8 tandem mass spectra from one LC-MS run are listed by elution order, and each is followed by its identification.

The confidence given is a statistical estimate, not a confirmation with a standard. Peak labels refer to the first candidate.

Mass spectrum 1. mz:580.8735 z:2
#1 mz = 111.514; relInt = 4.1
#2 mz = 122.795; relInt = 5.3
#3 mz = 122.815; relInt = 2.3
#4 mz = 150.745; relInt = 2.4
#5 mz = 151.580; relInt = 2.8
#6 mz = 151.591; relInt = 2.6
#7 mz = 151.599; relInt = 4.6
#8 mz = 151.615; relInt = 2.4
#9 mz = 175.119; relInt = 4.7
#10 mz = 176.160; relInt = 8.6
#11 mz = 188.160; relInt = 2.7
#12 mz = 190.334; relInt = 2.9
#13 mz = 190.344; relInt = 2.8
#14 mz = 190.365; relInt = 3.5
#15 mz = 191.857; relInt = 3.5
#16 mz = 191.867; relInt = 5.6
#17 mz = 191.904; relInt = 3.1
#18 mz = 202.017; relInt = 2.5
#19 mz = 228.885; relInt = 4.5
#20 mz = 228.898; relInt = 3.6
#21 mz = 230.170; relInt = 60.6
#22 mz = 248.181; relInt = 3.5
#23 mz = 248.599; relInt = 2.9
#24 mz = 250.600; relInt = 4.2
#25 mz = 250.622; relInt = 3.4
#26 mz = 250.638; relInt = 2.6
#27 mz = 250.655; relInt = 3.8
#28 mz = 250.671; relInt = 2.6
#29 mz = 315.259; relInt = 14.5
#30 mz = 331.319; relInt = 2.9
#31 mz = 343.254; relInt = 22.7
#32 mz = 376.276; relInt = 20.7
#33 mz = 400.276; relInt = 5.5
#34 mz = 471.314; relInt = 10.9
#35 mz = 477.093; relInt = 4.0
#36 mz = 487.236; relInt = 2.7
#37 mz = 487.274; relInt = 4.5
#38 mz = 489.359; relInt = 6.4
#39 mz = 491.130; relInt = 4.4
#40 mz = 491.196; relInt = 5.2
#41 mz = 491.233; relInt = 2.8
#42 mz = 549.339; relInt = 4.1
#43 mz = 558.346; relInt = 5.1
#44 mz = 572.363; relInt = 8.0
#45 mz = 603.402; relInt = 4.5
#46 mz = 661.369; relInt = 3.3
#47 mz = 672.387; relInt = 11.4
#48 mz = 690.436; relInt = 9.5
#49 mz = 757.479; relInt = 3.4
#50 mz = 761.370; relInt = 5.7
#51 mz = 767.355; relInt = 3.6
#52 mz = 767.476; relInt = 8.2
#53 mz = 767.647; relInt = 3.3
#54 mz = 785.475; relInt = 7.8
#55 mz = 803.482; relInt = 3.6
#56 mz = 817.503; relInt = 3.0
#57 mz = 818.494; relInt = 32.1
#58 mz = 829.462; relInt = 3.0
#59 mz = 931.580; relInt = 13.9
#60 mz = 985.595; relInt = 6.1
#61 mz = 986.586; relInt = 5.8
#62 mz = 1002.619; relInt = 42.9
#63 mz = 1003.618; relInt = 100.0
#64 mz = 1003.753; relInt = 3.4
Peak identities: whole tag (230.170), y6 (818.494), b1 (343.254), y1 (376.276), a1 (315.259), b5 (672.387), b3 (471.314), y4 (690.436), precursor-NH3++ (572.363), b6 (785.475), y2 (489.359), b2 (400.276), b4 (558.346), y3 (603.402), a6 (757.479)
Putative IDs: {"[+229.1629]-IGASNIK[+229.1629]": 0.99}

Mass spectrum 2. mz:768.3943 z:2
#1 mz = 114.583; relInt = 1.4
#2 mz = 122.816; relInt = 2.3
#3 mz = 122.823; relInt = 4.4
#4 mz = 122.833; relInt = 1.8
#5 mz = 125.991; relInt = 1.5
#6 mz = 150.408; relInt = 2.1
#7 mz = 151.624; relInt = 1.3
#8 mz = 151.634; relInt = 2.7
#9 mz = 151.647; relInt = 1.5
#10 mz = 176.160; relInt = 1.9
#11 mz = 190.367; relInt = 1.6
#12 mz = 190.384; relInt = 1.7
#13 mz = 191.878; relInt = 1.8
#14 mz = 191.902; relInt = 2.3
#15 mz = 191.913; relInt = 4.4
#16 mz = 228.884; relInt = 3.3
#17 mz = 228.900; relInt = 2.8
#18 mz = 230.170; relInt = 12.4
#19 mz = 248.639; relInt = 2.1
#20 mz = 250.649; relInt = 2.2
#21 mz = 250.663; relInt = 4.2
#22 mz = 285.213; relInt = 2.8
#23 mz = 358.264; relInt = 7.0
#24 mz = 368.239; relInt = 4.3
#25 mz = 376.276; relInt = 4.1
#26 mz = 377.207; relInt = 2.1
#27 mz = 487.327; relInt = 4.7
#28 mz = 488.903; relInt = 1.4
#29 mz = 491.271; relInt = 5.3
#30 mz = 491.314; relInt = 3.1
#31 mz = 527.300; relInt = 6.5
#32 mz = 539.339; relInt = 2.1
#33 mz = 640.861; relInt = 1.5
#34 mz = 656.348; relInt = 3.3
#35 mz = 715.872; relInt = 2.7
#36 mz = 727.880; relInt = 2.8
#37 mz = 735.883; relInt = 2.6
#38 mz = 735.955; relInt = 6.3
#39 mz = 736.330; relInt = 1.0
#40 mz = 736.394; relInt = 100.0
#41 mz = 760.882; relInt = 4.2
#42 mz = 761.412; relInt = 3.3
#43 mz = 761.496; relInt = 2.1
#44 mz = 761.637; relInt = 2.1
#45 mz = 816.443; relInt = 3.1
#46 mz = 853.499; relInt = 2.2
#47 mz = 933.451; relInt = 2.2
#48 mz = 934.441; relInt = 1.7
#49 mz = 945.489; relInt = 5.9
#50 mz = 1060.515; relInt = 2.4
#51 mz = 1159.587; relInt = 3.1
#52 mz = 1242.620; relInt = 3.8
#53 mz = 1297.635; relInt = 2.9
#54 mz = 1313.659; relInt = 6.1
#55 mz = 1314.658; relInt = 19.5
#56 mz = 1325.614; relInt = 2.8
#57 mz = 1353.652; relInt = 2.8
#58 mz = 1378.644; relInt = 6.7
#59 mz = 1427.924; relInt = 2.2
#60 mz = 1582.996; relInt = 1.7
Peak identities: precursor-CH4SO++ (736.394), whole tag (230.170), y1-H2O (358.264), b3-CH4SO (527.300), y5 (945.489), y1 (376.276), b4-CH4SO (656.348), y7 (1159.587), y4 (816.443), y6 (1060.515), b6-CH4SO (933.451), y2 (539.339), b1 (377.207)
Putative IDs: {"[+229.1629]-M[+15.9949]VDEYNYK[+229.1629]": 0.90}

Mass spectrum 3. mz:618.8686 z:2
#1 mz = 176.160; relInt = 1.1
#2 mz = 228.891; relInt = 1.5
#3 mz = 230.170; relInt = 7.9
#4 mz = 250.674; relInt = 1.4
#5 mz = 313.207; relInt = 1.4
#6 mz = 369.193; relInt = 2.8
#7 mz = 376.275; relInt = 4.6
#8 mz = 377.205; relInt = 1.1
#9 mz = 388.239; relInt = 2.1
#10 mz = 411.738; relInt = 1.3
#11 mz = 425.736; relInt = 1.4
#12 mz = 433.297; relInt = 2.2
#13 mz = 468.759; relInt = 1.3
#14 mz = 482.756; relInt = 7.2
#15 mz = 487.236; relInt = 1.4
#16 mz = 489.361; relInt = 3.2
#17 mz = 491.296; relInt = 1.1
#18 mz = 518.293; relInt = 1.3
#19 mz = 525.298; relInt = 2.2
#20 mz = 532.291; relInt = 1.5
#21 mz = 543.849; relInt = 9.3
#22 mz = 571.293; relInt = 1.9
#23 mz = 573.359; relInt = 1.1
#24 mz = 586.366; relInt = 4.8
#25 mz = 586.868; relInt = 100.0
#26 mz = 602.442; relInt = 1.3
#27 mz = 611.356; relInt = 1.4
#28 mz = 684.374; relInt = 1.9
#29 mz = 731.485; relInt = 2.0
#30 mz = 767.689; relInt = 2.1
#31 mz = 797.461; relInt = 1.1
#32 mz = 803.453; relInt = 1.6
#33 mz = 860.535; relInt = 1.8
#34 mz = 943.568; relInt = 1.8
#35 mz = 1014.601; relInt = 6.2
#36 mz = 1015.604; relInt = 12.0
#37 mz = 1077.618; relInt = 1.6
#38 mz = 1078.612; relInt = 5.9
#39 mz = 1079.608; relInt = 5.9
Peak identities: whole tag (230.170), y1 (376.275), y2 (489.361), y6 (860.535), y3 (602.442), b1 (377.205)
Putative IDs: {"[+229.1629]-M[+15.9949]GNSILK[+229.1629]": 0.90}

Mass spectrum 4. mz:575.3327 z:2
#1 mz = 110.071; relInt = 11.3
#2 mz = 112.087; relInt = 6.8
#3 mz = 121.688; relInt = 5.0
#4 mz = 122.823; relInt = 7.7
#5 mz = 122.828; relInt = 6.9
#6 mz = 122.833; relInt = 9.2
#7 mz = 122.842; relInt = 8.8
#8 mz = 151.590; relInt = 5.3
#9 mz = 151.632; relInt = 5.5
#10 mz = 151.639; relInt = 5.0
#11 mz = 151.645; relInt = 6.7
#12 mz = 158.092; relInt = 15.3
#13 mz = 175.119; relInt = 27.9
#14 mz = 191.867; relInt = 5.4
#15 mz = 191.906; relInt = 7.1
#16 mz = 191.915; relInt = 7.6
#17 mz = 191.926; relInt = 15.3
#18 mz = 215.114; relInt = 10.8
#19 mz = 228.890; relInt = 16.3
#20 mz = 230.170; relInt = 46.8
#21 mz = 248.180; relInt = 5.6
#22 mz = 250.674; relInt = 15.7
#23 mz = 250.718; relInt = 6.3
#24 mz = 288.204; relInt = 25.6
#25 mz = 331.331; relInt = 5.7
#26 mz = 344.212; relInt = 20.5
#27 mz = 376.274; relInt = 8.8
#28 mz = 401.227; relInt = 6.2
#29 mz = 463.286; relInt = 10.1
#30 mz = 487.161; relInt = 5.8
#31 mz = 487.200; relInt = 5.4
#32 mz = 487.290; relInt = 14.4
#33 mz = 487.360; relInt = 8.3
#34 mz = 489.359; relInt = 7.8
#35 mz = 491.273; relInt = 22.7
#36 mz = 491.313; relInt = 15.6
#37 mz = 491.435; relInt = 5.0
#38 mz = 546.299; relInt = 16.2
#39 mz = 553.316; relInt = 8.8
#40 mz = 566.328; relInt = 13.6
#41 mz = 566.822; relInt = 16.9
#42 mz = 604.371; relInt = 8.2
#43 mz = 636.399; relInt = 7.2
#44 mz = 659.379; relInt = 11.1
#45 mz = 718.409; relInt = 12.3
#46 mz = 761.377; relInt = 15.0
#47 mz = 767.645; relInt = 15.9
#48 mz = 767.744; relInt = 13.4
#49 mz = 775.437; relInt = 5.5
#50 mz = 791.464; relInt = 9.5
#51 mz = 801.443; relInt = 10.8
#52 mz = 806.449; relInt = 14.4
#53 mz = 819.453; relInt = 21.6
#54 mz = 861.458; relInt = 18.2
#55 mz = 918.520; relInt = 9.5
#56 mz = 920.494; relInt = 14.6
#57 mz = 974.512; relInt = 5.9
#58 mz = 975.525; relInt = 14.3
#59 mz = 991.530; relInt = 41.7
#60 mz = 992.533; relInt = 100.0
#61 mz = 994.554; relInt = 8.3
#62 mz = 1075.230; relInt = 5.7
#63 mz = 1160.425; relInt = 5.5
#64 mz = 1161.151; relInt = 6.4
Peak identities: whole tag (230.170), y1 (175.119), b6 (819.453), b1 (344.212), precursor-NH3++ (566.822), y6 (546.299), y1-NH3 (158.092), y8 (806.449), precursor-H2O++ (566.328), b5 (718.409), y7 (659.379), b6-H2O (801.443), y2-NH3 (215.114), a2 (463.286), a6 (791.464), b7 (918.520), b3 (604.371), imm R-NH3 (112.087)
Putative IDs: {"[+229.1629]-NFLGGTVGR": 0.99}

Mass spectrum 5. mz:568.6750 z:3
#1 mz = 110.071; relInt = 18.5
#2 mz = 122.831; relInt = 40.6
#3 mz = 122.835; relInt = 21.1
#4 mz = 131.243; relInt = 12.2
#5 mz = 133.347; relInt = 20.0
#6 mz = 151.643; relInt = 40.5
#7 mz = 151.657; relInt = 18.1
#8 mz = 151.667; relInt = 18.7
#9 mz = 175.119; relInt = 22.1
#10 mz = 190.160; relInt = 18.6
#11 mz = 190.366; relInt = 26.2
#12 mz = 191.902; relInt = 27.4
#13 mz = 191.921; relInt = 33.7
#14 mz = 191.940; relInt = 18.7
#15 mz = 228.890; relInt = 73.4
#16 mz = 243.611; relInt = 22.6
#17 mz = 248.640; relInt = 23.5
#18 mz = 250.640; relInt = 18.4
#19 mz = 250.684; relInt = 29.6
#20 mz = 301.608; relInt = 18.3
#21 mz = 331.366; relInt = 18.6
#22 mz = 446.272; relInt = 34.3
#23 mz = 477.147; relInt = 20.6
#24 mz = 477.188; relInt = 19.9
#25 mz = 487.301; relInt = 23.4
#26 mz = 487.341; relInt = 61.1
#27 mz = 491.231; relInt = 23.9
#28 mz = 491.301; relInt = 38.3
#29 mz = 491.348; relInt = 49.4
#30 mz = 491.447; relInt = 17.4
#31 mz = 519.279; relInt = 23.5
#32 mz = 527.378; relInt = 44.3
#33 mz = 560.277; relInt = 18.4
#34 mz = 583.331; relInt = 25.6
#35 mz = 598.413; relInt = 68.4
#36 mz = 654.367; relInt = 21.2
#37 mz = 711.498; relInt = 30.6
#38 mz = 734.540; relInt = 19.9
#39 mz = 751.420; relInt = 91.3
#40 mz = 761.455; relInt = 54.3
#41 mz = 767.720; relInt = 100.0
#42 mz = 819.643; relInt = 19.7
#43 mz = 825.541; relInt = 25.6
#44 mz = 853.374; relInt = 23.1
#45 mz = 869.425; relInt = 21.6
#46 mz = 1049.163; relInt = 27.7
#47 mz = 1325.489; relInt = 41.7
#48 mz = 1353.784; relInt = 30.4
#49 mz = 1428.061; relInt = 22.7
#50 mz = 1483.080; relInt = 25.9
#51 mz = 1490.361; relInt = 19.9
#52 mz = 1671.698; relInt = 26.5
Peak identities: y7 (751.420), b4 (598.413), b3 (527.378), y4 (446.272), b5 (711.498), y5 (583.331), b6 (825.541), y1 (175.119), y6 (654.367), imm H (110.071)
Putative IDs: {"[+229.1629]-ILAAINQPAHASIR": 0.99}

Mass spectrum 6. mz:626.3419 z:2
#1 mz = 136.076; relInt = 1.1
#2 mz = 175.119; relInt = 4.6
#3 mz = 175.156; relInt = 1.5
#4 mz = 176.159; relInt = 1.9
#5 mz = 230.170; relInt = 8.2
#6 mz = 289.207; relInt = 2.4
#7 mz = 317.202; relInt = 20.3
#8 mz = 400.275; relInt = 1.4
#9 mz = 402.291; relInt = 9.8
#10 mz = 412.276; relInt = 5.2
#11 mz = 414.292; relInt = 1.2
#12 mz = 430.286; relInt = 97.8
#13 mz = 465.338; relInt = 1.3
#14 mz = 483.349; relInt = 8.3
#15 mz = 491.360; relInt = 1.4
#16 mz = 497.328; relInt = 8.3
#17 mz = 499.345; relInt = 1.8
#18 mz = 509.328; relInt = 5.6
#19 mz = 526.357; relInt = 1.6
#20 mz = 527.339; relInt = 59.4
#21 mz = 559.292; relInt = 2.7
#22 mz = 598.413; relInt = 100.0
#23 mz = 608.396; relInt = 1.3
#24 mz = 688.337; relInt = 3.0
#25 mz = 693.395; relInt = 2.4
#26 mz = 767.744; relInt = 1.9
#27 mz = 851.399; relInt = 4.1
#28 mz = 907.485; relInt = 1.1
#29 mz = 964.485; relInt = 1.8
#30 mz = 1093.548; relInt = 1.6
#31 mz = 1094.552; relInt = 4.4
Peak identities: a1 (317.202), whole tag (230.170), y1 (175.119), b5 (851.399), b4 (688.337), b3 (559.292), y5 (693.395), b6 (964.485), imm Y (136.076), y7 (907.485)
Putative IDs: {"[+229.1629]-DVDEYILR": 0.90}

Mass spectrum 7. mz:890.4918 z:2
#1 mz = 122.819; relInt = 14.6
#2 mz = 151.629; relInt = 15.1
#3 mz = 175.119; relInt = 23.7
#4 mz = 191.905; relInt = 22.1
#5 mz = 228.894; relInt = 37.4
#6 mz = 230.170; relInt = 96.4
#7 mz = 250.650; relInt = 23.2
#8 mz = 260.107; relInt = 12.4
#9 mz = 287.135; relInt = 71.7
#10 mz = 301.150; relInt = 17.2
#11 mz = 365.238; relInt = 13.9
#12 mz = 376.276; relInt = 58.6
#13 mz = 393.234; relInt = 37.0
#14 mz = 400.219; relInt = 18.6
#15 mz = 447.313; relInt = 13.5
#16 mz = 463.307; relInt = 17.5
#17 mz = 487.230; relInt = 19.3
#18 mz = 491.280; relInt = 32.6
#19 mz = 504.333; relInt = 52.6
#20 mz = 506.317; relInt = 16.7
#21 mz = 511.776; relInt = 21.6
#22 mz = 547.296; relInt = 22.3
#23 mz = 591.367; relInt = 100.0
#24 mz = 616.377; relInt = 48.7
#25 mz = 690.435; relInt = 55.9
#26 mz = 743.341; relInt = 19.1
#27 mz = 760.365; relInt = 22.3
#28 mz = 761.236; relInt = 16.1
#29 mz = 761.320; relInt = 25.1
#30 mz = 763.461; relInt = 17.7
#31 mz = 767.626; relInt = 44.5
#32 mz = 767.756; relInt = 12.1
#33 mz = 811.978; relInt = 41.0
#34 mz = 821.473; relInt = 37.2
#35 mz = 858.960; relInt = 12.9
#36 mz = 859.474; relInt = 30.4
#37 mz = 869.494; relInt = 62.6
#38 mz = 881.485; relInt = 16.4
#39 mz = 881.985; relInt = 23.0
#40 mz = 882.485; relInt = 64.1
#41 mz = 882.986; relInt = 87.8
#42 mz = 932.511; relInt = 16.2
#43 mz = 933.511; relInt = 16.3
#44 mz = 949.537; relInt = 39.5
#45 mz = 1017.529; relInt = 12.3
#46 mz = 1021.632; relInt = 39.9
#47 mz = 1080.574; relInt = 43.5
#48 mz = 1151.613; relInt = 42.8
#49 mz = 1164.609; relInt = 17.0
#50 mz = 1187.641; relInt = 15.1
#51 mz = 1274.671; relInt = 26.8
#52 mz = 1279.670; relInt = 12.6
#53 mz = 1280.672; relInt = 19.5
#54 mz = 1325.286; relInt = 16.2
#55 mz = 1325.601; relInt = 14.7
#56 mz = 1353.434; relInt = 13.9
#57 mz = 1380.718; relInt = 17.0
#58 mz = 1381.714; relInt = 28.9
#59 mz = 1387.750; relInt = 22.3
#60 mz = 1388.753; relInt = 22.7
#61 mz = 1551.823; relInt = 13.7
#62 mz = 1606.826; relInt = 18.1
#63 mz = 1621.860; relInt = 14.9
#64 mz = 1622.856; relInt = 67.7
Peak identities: whole tag (230.170), y5 (616.377), b1 (393.234), y12 (1274.671), y1 (175.119), precursor-NH3++ (881.985), y13 isotope (1388.753), y13 (1387.750), b5 (763.461), b9 (1164.609), b2 (506.317), precursor-H2O++ (881.485), y11 (1187.641), a1 (365.238), y9 (1017.529)
Putative IDs: {"[+229.1629]-YLSGIQTGDQVTLR": 0.90}

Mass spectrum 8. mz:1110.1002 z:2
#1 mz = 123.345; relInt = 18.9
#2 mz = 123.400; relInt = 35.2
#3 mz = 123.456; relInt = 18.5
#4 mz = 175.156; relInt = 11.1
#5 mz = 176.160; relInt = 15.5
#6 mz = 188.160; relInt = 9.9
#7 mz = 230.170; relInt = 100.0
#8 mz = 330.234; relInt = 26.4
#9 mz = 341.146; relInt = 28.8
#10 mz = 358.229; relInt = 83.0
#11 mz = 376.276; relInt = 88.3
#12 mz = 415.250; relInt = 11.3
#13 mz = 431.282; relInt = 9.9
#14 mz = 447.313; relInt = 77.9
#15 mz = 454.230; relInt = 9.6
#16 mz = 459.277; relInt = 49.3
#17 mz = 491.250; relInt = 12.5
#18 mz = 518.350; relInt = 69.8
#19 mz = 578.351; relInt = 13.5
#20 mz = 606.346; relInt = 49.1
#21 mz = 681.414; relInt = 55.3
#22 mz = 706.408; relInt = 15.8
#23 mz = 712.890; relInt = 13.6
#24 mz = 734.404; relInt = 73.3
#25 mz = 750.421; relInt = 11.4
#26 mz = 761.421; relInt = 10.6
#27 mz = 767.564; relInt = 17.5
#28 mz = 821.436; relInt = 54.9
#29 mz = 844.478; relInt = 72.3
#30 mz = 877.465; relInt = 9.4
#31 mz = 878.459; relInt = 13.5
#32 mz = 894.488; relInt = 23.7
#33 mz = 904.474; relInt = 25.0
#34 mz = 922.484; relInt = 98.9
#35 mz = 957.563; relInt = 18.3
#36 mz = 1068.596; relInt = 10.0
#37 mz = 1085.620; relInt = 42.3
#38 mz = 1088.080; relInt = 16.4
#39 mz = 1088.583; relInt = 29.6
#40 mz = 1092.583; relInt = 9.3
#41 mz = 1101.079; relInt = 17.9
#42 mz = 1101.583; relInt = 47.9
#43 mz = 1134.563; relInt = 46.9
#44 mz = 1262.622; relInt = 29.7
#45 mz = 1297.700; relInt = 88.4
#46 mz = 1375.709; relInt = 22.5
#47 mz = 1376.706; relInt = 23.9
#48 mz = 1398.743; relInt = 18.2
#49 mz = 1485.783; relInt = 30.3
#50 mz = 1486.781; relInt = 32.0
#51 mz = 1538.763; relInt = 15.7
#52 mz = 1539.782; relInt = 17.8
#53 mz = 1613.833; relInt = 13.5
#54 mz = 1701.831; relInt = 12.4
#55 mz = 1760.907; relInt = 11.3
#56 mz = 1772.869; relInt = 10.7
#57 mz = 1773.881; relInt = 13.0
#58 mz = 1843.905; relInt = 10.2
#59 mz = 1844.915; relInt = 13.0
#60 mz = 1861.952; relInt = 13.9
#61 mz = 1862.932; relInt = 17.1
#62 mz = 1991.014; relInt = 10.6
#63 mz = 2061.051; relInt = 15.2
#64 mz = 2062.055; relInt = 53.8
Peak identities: whole tag (230.170), b6 (922.484), y9 (1297.700), y1 (376.276), b1 (358.229), y2 (447.313), b4 (734.404), y5 (844.478), y3 (518.350), y4 (681.414), b5 (821.436), b2 (459.277), b3 (606.346), precursor-NH3++ (1101.583), b8 (1134.563), y7 (1085.620), y11 isotope (1486.781), y11 (1485.783), b9 (1262.622), int PDQ (341.146), a1 (330.234), b6-H2O (904.474), b10 isotope (1376.706), a6 (894.488), b10 (1375.709), y6 (957.563), y10 (1398.743), precursor-H2O++ (1101.079), a4 (706.408), b11 (1538.763), y14 (1861.952), y12 (1613.833), a3 (578.351), y14-NH3 (1844.915), b13 isotope (1773.881), b12 (1701.831), y13 (1760.907), b13 (1772.869), b14 (1843.905), y7-NH3 (1068.596), a2 (431.282), int PDQI (454.230)
Putative IDs: {"[+229.1629]-QTFQSTPDQIYYAAK[+229.1629]": 0.90}

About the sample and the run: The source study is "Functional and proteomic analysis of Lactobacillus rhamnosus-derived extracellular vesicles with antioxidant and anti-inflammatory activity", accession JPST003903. The sample originates from Lacticaseibacillus rhamnosus. Vesicles lysed in 8 M urea, reduced with DTT, alkylated with iodoacetamide, trypsin digested, C18 desalted, TMT 6-plex labelled and pooled; nano-LC on PepMap C18 50 cm, 180 min gradient, Orbitrap Exploris 480. The sample: strain: BS-Pro-8 (KCTC 15876BP); material: bacterial vesicles (extracellular vesicles and cell-derived vesicles, pooled); method: TMT 6-plex, nano-LC C18, Orbitrap Exploris 480; tmt channels: extracellular vesicles and cell-derived vesicles. Enzyme: trypsin. Fragmentation was done with HCD.